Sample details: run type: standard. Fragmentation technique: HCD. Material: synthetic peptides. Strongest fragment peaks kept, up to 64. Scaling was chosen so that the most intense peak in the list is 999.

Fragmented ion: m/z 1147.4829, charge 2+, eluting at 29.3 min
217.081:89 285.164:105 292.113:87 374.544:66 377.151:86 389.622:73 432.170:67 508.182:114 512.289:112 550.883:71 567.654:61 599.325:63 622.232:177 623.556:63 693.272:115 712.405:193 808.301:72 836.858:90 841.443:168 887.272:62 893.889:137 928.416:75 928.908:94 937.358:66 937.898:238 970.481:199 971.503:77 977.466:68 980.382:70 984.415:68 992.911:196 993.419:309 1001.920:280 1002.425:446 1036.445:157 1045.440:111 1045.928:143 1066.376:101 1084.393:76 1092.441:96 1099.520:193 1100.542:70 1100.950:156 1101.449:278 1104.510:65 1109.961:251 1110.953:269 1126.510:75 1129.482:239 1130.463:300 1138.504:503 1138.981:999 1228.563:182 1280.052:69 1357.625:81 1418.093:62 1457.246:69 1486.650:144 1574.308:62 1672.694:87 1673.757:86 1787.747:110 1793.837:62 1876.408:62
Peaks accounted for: 292.113 (y3 +SEG); 508.182 (y5 +SE); 622.232 (y6 +N); 693.272 (y7 +A); 808.301 (y8 +D); 1066.376 (y10 +EE); 285.164 (b2 +RQ); 512.289 (b5 +GGL); 599.325 (b6 +S); 712.405 (b7 +L); 841.443 (b8 +E); 970.481 (b9 +E); 1099.520 (b10 +E); 1228.563 (b11 +E); 1357.625 (b12 +E); 1486.650 (b13 +E); 1672.694 (b15 +DA); 836.858 (b15²⁺); 893.889 (b16²⁺ +N); 1001.920 (b18²⁺ +SE); 1045.440 (b19²⁺ +S); 1109.961 (b20²⁺ +E); 928.416 (b17-H2O²⁺); 928.908 (b17-NH3²⁺); 992.911 (b18-H2O²⁺); 993.419 (b18-NH3²⁺); 1036.445 (b19-H2O²⁺); 1100.950 (b20-H2O²⁺); 1101.449 (b20-NH3²⁺); 1138.981 (prec-NH3²⁺); 217.081 (int(SE)); 1002.425 (b18²⁺ iso1)
Possible identities:
* RQGGLSLEEEEEEDANSESEG: very high
Modifications: none
Molecular formula: C89H140N26O45
Monoisotopic mass: 2292.9466 Da
Mass error: +2.0 ppm
Order not fixed by the main ion series: R1-Q2, G3-L5, S17-E18